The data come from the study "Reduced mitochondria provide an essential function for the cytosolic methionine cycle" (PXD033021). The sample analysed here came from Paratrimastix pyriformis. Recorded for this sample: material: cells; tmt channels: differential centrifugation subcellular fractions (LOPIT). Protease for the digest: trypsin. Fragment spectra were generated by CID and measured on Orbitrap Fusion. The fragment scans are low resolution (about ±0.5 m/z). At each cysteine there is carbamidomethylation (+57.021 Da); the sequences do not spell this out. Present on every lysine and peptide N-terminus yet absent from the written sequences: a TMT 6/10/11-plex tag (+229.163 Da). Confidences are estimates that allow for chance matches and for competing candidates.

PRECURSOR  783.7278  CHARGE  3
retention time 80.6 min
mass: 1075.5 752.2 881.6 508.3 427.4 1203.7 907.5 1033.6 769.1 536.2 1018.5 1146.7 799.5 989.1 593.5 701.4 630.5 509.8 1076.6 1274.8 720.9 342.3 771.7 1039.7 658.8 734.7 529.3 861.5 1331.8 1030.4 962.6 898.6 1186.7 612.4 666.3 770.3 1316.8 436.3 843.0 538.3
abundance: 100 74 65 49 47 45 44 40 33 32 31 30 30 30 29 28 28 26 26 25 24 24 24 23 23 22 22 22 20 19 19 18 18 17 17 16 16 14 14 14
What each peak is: 536.2 y4+, 752.2 y6+ +SE, 881.6 y7+ +E, 1018.5 y8+ +H, 509.8 y8++, 1075.5 y9+ +G, 538.3 y9++, 1203.7 y10+ +Q, 1316.8 y11+ +L, 658.8 y11++, 529.3 b3+ +SVI, 630.5 b4+ +T, 701.4 b5+ +A, 861.5 b6+ +C, 962.6 b7+ +T, 1033.6 b8+ +A, 1146.7 b9+ +L, 1274.8 b10+ +Q, 1331.8 b11+ +G, 666.3 b11++, 734.7 b12++ +H, 799.5 b13++ +E, 843.0 b14++ +S, 907.5 b15++ +E, 989.1 b16++ +Y, 1039.7 b17++ +T, 593.5 y10-H2O++, 612.4 b4-H2O+, 898.6 b15-H2O++, 1030.4 b17-H2O++, 1076.6 y9+ M+1
Best hit: SVITACTALQGHESEYTPR
Estimated probability: 0.99
Could also be: none
Modifications: only the fixed ones
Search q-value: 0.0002
Organism: Paratrimastix pyriformis